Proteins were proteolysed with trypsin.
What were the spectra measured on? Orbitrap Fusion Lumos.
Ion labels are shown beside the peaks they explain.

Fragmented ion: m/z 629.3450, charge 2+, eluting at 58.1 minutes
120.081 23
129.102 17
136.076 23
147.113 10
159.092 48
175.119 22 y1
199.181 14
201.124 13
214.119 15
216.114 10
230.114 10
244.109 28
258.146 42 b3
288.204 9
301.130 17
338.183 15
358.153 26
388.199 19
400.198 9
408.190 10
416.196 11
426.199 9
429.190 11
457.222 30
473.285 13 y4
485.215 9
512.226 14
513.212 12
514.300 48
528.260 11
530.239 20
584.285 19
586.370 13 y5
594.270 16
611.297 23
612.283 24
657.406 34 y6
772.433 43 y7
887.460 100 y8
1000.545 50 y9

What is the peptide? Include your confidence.
SGLIDDALNLAR
Confidence in the match: 0.99

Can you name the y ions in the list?
y1, y4, y5, y6, y7, y8 and y9.